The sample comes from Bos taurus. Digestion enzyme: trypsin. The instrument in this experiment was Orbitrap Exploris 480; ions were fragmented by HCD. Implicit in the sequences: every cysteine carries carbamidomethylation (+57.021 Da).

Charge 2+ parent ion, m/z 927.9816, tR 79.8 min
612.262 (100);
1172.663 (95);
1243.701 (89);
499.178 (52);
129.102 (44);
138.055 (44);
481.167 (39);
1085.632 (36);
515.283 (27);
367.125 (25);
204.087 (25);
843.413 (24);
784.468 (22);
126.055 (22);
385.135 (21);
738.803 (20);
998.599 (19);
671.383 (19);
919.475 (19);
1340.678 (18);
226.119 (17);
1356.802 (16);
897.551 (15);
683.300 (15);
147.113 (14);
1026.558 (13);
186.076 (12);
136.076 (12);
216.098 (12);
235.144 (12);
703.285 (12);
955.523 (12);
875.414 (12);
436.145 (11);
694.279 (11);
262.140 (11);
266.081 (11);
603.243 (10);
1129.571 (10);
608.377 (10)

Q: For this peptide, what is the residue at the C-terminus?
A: Lysine (K).

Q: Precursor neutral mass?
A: Mass (neutral) 1853.949 Da, computed as (m/z − 1.00728) × 2.

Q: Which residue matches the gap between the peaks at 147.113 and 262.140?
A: They sit 115.027 apart, and that matches aspartate (D) (residue mass 115.027).

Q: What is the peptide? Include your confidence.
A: [Gln->pyro-Glu]-QGDTNLASSTILRPGVDK 99%

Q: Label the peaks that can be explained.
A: b6 (612.262), y11 (1172.663), y12 (1243.701), b5 (499.178), y1-H2O (129.102), b5-H2O (481.167), y10 (1085.632), y5 (515.283), b4-H2O (367.125), y7 (784.468), b4 (385.135), y9 (998.599), y6 (671.383), parent-NH3 2+ (919.475), b13 (1340.678), y8 (897.551), b7 (683.300), y1 (147.113), int(TN) (216.098), y2 (262.140)

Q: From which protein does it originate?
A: Arrestin-C (ARR3, Q9N0H5), residues 292 to 309.

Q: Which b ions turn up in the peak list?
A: b4, b5, b6, b7 and b13.

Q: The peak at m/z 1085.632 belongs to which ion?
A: m/z 1085.632: y10, the last 10 residues (STILRPGVDK), charge 1+.